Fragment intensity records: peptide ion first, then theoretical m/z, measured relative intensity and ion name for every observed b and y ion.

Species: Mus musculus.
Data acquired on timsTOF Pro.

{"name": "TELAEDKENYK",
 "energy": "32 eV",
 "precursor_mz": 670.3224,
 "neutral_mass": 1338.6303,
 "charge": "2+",
 "ions": [[344.182, 690, "b3"], [424.219, 780, "y3"], [544.261, 370, "b5"], [659.288, 530, "b6"], [681.357, 610, "y5"], [796.384, 1000, "y6"], [925.426, 440, "y7"], [996.463, 480, "y8"], [1030.469, 710, "b9"]]}

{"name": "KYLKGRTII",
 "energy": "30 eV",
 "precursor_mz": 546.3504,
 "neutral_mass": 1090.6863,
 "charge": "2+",
 "ions": [[346.234, 137, "y3"], [405.250, 171, "b3"], [502.335, 142, "y4"], [533.345, 132, "b4"], [559.356, 437, "y5"], [590.366, 52, "b5"], [687.451, 915, "y6"], [746.467, 62, "b6"], [800.535, 1000, "y7"], [847.515, 119, "b7"], [960.599, 26, "b8"], [963.599, 475, "y8"]]}

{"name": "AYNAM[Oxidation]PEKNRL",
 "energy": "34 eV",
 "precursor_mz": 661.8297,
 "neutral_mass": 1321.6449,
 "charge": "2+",
 "ions": [[349.151, 296, "b3"], [402.246, 211, "y3"], [420.188, 261, "b4"], [530.341, 124, "y4"], [567.223, 271, "b5"], [659.383, 246, "y5"], [756.436, 1000, "y6"], [793.319, 75, "b7"], [903.472, 186, "y7"], [974.509, 89, "y8"], [1035.456, 70, "b9"], [1088.552, 114, "y9"]]}

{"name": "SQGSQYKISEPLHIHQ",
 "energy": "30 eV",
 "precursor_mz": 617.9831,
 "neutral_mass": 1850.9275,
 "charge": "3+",
 "ions": [[372.711, 382, "y6^2"], [390.188, 493, "b7^2"], [397.219, 397, "y3"], [446.730, 434, "b8^2"], [488.210, 456, "b5"], [534.278, 456, "y4"], [554.767, 493, "b10^2"], [603.293, 346, "b11^2"], [651.273, 427, "b6"], [682.870, 66, "y11^2"], [744.415, 500, "y6"], [746.899, 346, "y12^2"], [779.368, 522, "b7"], [784.907, 169, "b14^2"], [790.415, 162, "y13^2"], [818.926, 1000, "y14^2"], [853.436, 669, "b15^2"], [873.458, 169, "y7"], [882.955, 603, "y15^2"], [960.490, 169, "y8"], [979.484, 309, "b9"], [1073.574, 213, "y9"]]}

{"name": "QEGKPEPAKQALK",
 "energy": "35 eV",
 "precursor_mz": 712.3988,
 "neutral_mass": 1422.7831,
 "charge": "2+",
 "ions": [[315.130, 868, "b3"], [443.225, 1000, "b4"], [658.425, 897, "y6"], [669.320, 500, "b6"], [755.477, 397, "y7"], [884.520, 721, "y8"], [981.573, 515, "y9"]]}

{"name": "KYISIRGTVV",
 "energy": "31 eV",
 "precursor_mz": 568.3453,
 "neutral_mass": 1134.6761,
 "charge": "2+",
 "ions": [[405.250, 315, "b3"], [492.282, 171, "b4"], [531.325, 126, "y5"], [605.366, 74, "b5"], [644.409, 174, "y6"], [731.441, 803, "y7"], [761.467, 147, "b6"], [844.525, 1000, "y8"], [919.536, 103, "b8"], [1007.588, 597, "y9"]]}

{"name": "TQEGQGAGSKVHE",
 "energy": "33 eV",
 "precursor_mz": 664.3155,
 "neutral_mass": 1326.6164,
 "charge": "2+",
 "ions": [[359.156, 1000, "b3"], [384.188, 687, "y3"], [512.283, 344, "y4"], [601.258, 232, "b6"], [656.336, 565, "y6"], [672.295, 242, "b7"], [727.373, 404, "y7"], [784.395, 889, "y8"], [912.453, 424, "y9"], [969.475, 465, "y10"], [1043.512, 313, "b11"], [1098.517, 485, "y11"]]}

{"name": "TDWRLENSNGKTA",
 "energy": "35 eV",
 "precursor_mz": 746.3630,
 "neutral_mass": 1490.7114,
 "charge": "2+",
 "ions": [[319.198, 936, "y3"], [376.219, 115, "y4"], [559.262, 692, "b4"], [577.294, 513, "y6"], [672.346, 1000, "b5"], [691.337, 820, "y7"], [801.389, 987, "b6"], [915.432, 718, "b7"], [933.464, 423, "y9"], [1002.464, 410, "b8"]]}

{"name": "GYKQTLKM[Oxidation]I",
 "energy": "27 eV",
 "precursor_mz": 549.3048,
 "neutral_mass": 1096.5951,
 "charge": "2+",
 "ions": [[349.187, 496, "b3"], [407.232, 679, "y3"], [477.246, 450, "b4"], [520.316, 679, "y4"], [578.293, 534, "b5"], [621.364, 840, "y5"], [691.377, 595, "b6"], [749.423, 1000, "y6"], [819.472, 954, "b7"], [877.518, 954, "y7"], [966.508, 397, "b8"]]}

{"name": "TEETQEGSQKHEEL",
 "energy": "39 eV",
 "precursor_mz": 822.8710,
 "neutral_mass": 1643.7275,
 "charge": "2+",
 "ions": [[360.140, 403, "b3"], [390.187, 433, "y3"], [461.188, 336, "b4"], [527.246, 1000, "y4"], [589.246, 396, "b5"], [655.341, 269, "y5"], [718.289, 657, "b6"], [775.310, 500, "b7"], [783.400, 381, "y6"], [862.342, 463, "b8"], [870.432, 231, "y7"], [927.453, 358, "y8"], [1056.496, 418, "y9"]]}

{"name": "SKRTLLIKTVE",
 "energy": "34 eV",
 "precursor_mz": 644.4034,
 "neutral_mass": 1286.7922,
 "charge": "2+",
 "ions": [[348.177, 372, "y3"], [476.271, 542, "y4"], [586.367, 442, "b5"], [589.356, 341, "y5"], [699.451, 682, "b6"], [812.535, 1000, "b7"], [940.630, 419, "b8"], [1041.678, 372, "b9"]]}

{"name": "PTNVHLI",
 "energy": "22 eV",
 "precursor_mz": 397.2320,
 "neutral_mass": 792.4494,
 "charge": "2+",
 "ions": [[313.151, 140, "b3"], [382.245, 375, "y3"], [412.219, 340, "b4"], [481.313, 280, "y4"], [549.278, 1000, "b5"], [595.356, 455, "y5"], [662.362, 475, "b6"], [696.404, 880, "y6"]]}